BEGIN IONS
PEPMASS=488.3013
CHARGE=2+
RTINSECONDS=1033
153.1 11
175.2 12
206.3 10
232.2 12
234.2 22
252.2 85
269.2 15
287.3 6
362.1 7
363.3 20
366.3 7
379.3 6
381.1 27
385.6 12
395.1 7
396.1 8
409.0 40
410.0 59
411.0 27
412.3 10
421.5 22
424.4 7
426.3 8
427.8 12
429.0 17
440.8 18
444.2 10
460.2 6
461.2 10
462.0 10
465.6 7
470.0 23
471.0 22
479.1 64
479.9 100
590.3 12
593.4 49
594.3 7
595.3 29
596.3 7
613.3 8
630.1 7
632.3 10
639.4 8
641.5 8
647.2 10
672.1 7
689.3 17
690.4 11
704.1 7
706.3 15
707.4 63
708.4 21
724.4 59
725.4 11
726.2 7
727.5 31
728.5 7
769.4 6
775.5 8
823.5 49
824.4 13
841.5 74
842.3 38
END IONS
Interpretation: K(+6)K(+6)NPDEVK(+6), probability 0.99
Calculated mass: 974.5895 Da | Error: -1.5 ppm | Matched intensity: 48% | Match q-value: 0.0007 | Residues whose order the peaks leave open: P4-D5
Annotated peaks:
252.2 y2
841.5 y7
479.1 p-18(2+)
707.4 y6
724.4 b6
593.4 y5
823.5 b7
595.3 b5
234.2 y2-18
421.5 y7(2+)
708.4 y6 isotope
363.3 y3-18
269.2 b2
824.4 b7 isotope
725.4 b6 isotope
153.1 y1
412.3 b7(2+) or y7-18(2+)
366.3 b3-17
594.3 y5 isotope
596.3 b5 isotope

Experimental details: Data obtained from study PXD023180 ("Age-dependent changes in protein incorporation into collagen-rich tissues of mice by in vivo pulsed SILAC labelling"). The biological source of the sample is Mus musculus. Sample details: treatment: pulsed SILAC heavy lysine diet. Proteins were proteolysed with trypsin. The fragmentation method was CID. MS2 resolution: low (0.5 m/z tolerance).